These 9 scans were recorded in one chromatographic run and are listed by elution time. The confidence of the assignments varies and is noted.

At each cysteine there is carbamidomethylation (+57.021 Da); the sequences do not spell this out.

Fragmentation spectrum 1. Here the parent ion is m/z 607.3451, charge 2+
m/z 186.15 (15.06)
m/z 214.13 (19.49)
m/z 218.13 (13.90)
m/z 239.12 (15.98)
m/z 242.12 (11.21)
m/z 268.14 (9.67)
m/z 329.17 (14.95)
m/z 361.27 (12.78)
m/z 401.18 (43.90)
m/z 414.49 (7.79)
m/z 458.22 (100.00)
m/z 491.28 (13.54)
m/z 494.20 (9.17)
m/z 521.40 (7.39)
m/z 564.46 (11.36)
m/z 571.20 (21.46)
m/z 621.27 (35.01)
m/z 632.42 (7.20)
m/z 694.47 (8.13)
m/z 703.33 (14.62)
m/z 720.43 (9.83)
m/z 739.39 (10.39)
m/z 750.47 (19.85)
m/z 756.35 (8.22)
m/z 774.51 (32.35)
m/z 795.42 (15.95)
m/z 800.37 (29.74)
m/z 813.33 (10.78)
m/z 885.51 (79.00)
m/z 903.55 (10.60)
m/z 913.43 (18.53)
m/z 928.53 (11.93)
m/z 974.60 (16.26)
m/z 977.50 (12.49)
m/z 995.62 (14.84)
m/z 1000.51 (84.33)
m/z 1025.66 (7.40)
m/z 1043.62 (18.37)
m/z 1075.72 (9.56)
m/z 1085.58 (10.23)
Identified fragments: [(885.51, "y9-H2O"), (974.60, "y10"), (239.12, "b2"), (995.62, "b10"), (703.33, "y7"), (218.13, "y2"), (977.50, "b10-H2O"), (903.55, "y9"), (1075.72, "y11"), (694.47, "b7"), (632.42, "y6")]
ID: HTASLALSVDAK at M+1 (90%)

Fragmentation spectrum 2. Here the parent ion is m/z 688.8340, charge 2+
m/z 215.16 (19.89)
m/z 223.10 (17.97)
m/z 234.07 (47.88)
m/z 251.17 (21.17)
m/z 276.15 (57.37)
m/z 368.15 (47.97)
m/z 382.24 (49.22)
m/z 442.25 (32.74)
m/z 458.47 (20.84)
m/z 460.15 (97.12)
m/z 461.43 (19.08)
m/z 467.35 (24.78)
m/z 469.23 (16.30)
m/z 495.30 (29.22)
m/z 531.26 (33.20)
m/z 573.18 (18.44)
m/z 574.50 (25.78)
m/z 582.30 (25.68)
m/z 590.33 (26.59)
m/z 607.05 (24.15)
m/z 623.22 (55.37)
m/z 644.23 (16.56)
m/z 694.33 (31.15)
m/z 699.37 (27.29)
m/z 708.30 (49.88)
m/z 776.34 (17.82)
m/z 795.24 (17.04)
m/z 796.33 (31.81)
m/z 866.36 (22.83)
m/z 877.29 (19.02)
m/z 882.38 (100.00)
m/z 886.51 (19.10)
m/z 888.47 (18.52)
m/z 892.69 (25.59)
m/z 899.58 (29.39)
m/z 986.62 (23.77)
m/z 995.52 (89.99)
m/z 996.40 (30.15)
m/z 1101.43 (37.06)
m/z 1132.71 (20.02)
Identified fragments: [(882.38, "y8"), (995.52, "y9"), (276.15, "y2"), (708.30, "y6"), (382.24, "b3"), (1101.43, "b10"), (996.40, "y9 iso1"), (495.30, "b4"), (582.30, "b5"), (467.35, "a4"), (986.62, "b9"), (1132.71, "y10"), (795.24, "y7")]
ID: TE(me)HLSSSMVDTR (85%)

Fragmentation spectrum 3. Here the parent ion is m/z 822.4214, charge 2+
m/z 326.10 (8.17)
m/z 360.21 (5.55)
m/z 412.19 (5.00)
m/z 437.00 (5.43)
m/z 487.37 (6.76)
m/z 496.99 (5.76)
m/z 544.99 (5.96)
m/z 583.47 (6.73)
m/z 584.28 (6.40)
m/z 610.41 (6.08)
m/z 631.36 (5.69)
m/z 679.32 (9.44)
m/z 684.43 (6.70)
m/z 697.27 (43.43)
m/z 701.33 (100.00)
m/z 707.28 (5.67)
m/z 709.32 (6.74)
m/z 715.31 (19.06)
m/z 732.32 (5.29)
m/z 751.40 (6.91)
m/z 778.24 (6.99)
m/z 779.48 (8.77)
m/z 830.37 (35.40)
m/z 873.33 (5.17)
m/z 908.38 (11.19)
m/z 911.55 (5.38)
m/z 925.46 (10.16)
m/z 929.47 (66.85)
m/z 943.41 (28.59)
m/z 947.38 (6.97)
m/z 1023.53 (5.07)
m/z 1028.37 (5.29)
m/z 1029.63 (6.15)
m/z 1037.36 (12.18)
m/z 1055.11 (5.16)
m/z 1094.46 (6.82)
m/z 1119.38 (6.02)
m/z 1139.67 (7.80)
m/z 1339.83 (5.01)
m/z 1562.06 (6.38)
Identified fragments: [(701.33, "y6"), (929.47, "y8"), (697.27, "b7-H2O"), (830.37, "y7"), (943.41, "b9"), (715.31, "b7"), (925.46, "b9-H2O"), (684.43, "y6-NH3"), (360.21, "y3"), (911.55, "y8-H2O"), (1028.37, "y9"), (1023.53, "b10-NH3")]
ID: SVLDSNVVEPTE(me)ANR (40%)

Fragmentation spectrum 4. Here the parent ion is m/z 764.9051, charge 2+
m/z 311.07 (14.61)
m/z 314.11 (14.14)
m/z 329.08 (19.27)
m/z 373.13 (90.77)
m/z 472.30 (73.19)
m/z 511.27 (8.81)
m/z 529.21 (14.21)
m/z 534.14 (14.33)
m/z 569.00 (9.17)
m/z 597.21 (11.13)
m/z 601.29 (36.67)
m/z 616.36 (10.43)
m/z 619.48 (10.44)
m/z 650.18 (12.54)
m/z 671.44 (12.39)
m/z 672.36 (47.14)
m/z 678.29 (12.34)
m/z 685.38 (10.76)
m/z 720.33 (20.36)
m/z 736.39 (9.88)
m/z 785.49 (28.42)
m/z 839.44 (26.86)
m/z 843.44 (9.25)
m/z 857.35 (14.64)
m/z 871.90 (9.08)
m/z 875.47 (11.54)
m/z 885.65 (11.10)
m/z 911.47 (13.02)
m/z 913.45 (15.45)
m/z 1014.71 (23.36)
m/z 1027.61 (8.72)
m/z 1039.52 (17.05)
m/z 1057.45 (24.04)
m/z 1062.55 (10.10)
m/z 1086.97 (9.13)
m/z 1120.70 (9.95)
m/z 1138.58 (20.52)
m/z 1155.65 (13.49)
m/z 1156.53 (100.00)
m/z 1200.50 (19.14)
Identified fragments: [(1156.53, "b11"), (373.13, "y3"), (472.30, "y4"), (672.36, "y6"), (601.29, "y5"), (785.49, "y7"), (839.44, "b8-H2O"), (1057.45, "b10"), (1138.58, "b11-H2O"), (329.08, "b3"), (1200.50, "y11"), (1039.52, "b10-H2O"), (913.45, "y8"), (857.35, "b8"), (311.07, "b3-H2O"), (911.47, "b9-NH3"), (616.36, "b6")]
ID: SQLDATQLAQ(deam)VPTR (99%)

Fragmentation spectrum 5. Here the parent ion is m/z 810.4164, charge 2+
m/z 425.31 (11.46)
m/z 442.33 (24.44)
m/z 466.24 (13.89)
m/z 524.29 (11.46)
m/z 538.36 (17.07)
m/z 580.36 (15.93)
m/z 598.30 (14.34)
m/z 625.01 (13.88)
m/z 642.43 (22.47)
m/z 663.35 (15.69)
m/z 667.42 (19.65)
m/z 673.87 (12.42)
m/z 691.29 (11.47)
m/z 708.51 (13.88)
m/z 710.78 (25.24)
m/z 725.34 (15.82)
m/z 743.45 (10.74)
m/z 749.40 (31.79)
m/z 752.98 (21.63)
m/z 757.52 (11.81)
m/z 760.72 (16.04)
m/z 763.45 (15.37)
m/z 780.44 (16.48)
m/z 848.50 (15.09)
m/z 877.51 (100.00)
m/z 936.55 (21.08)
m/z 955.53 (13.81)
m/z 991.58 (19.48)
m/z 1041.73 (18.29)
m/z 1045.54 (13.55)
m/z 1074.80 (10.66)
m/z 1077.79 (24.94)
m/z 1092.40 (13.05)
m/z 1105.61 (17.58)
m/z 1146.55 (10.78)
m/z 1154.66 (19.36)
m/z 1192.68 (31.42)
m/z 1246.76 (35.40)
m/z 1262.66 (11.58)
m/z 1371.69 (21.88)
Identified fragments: [(877.51, "y8"), (1192.68, "y11"), (1371.69, "b13-NH3"), (936.55, "b9-NH3"), (667.42, "y6"), (991.58, "y9"), (1154.66, "b11"), (1105.61, "y10"), (780.44, "y7"), (580.36, "y5"), (725.34, "b7-H2O"), (763.45, "y7-NH3"), (466.24, "y4"), (743.45, "b7")]
ID: SLNLSNNPISNYAGR (99%)

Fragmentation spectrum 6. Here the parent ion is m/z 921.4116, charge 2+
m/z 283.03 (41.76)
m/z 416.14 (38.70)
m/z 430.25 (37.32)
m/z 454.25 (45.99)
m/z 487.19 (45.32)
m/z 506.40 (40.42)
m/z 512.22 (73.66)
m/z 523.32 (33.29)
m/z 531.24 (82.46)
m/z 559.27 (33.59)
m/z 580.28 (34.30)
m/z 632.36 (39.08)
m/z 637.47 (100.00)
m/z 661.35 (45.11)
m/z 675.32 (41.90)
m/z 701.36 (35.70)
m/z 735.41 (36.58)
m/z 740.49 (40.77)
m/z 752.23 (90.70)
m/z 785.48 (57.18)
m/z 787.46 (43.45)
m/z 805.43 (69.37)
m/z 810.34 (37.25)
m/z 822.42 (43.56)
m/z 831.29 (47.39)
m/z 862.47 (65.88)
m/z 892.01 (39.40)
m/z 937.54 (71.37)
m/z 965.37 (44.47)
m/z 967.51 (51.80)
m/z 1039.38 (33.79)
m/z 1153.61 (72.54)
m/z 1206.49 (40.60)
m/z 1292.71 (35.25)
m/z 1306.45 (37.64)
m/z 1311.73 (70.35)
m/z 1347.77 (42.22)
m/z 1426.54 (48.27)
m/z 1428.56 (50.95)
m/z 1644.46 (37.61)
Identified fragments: [(637.47, "y5"), (752.23, "y6"), (531.24, "b5"), (1153.61, "y9"), (1311.73, "y11"), (1426.54, "y12"), (822.42, "y14 2+"), (416.14, "b4"), (1306.45, "b12"), (1039.38, "y8")]
ID: TPCGN(deam)GTNTWDTFELK (98%)

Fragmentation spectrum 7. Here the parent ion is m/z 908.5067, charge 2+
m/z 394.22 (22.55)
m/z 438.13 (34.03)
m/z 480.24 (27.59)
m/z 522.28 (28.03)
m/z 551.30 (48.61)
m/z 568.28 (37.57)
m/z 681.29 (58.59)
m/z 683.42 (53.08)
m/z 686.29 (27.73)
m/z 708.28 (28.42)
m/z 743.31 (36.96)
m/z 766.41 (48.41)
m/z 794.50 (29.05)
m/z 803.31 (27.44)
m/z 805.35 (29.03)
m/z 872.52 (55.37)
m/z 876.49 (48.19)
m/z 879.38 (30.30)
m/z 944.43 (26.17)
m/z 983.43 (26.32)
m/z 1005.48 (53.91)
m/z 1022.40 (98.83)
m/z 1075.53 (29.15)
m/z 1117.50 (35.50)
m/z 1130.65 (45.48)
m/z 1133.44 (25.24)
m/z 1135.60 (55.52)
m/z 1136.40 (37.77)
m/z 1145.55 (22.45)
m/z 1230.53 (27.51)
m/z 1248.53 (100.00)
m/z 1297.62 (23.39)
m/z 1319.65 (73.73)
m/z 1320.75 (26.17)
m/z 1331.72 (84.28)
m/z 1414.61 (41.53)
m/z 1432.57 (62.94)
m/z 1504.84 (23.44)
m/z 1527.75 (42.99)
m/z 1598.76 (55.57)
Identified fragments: nothing assigned
ID: none found

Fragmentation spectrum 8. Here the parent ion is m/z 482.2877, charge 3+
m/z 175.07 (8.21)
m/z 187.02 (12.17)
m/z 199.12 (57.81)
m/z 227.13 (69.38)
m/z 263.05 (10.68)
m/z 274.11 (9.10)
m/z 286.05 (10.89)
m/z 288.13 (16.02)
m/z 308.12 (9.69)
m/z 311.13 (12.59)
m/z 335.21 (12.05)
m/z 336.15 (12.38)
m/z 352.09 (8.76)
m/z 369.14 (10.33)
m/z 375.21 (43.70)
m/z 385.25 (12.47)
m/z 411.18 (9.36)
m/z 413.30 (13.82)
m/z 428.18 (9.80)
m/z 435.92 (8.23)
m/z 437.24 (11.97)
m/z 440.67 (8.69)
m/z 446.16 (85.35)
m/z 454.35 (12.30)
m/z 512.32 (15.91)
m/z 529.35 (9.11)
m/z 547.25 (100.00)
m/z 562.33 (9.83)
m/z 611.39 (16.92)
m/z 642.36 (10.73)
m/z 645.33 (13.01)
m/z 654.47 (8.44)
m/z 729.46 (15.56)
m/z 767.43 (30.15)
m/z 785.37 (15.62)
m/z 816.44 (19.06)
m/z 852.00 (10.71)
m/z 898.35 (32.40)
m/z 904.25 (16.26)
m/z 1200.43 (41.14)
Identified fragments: [(547.25, "y5"), (446.16, "y4"), (227.13, "b2"), (199.12, "a2"), (375.21, "y3"), (898.35, "b9"), (816.44, "y8-H2O"), (611.39, "b6"), (288.13, "y2"), (512.32, "b5"), (785.37, "b8"), (413.30, "b4"), (642.36, "y6-H2O"), (428.18, "y4-H2O"), (529.35, "y5-H2O"), (274.11, "y5 2+"), (440.67, "b9-H2O 2+"), (175.07, "y1")]
ID: LIGQ(deam)VVSSLTASLR (95%)

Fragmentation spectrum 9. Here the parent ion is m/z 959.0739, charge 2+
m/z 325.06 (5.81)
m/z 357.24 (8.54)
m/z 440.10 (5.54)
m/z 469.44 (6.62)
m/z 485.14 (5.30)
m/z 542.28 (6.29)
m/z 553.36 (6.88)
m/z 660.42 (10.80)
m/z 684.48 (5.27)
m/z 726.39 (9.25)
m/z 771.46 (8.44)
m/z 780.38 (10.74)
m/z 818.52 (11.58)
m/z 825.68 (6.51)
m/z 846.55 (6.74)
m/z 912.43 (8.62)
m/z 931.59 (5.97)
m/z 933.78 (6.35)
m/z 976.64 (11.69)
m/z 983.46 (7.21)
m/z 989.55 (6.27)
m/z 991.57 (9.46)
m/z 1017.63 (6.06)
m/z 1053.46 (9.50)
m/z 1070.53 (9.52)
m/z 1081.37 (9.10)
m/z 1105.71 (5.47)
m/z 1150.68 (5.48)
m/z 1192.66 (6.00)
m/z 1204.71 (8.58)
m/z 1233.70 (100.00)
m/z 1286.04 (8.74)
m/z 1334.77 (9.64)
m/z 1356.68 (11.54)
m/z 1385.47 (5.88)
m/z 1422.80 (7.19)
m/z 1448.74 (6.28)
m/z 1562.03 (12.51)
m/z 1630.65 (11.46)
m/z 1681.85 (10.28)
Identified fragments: [(1233.70, "y11"), (1562.03, "y14"), (991.57, "b9"), (357.24, "y3"), (553.36, "y5-H2O"), (469.44, "b4"), (1448.74, "y13")]
ID: EILLSQPPLLELE(me)APIK (25%); else EILLSQPPLLE(me)LEAPIK (10%)

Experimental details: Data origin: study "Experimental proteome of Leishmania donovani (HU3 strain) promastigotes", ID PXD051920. Sample species: Leishmania donovani. Sample conditions: strain: HU3; material: promastigote cells; time: mid-logarithmic growth phase; medium: RPMI with 10% fetal bovine serum and hemin. The protease used was trypsin. MS instrument: LTQ Orbitrap Velos. Low-resolution MS/MS; allow 0.5 m/z on fragment masses.